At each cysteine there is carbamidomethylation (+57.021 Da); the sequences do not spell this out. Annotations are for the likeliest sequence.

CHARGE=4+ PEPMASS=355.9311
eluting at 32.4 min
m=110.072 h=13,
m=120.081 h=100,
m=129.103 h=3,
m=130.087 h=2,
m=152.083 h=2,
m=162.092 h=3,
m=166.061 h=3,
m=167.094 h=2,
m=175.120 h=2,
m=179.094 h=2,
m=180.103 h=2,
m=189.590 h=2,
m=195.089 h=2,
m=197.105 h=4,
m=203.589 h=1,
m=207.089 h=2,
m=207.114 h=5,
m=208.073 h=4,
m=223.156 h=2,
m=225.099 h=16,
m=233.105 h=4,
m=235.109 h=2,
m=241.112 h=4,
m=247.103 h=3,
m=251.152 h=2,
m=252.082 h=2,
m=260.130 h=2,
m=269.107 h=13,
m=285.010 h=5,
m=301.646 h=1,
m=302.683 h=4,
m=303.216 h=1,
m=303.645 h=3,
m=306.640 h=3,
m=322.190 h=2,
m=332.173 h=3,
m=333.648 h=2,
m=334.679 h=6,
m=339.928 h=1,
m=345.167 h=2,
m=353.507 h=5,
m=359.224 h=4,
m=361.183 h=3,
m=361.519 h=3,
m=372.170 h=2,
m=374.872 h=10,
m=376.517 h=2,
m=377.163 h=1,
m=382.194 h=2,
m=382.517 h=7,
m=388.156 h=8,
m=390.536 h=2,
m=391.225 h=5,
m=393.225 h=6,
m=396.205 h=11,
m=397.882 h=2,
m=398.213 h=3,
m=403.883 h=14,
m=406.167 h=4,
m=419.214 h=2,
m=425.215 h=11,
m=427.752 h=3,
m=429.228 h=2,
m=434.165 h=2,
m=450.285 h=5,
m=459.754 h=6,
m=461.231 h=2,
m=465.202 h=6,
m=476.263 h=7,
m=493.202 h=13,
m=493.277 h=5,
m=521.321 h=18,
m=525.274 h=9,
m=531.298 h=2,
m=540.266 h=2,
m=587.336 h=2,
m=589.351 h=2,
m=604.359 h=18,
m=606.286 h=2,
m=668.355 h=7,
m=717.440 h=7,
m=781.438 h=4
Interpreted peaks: 110.072 (imm H); 120.081 (imm F); 129.103 (y1-18); 130.087 (y1-17); 197.105 (SH-28 internal); 207.089 (SH-18 internal); 207.114 (a2); 223.156 (HL-28 internal); 225.099 (SH internal); 235.109 (b2); 241.112 (HM-28 internal); 251.152 (HL internal); 269.107 (HM internal); 302.683 (y5-64(2+)); 303.216 (y2); 334.679 (y5(2+)); 359.224 (y6-64(2+)); 372.170 (b3); 382.194 (MHL internal); 391.225 (y6(2+)); 396.205 (y9(3+)); 406.167 (HMH internal); 425.215 (y10(3+)); 427.752 (y7-64(2+)); 450.285 (y3); 459.754 (y7(2+)); 493.202 (SHMH internal); 493.277 (y8-64(2+)); 521.321 (y4); 525.274 (y8(2+)); 604.359 (y5-64); 668.355 (y5); 717.440 (y6-64); 781.438 (y6)
First choice: FSHMHLM[+15.9949]AFRK
Reliability: 0.99
Not ruled out: -
Mods: oxidation on M7 | Calculated mass: 1419.6904 Da | Explained intensity: 67% | Backbone bonds with an ion: 9 of 10 | From protein: S-adenosylmethionine sensor upstream of mTORC1 (SAMTOR, Q1RMZ1) | Organism: Homo sapiens | Observed mass: 1419.695 Da | Residues the ladder does not order: R10-K11

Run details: Organism(s): Homo sapiens. Proteins were proteolysed with trypsin. Fragmentation mode: HCD.